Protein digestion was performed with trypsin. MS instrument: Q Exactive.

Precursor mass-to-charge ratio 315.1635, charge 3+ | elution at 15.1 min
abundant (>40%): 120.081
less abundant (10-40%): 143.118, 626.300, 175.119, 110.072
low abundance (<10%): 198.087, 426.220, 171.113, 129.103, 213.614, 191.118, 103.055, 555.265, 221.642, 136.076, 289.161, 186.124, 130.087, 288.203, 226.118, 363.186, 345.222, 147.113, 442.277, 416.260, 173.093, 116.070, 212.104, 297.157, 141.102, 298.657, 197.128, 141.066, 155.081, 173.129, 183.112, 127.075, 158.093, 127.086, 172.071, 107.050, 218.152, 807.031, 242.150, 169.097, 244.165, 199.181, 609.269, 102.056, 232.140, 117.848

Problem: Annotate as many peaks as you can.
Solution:
- 102.056: immonium E
- 110.072: immonium H
- 120.081: immonium F
- 143.118: internal-AV-CO
- 158.093: y1-NH3
- 171.113: internal-AV
- 175.119: y1
- 191.118: a2
- 213.614: y3 2+
- 242.150: internal-AVA
- 289.161: y2
- 363.186: y6 2+
- 426.220: y3
- 555.265: y4
- 609.269: y5-NH3
- 626.300: y5

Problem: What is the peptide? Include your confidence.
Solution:
* FAVAEHNR - confident, 99%

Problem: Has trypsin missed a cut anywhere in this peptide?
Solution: No missed cleavages.

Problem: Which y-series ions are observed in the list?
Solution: y1, y2, y3, y4, y5 and y6.

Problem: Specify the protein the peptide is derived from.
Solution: Cysteine proteinase inhibitor 10 (Os04g0350100, P0C579), residues 60 to 67.

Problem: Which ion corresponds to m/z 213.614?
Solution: m/z 213.614 = y3 2+; the last 3 residues (HNR), charge 2+.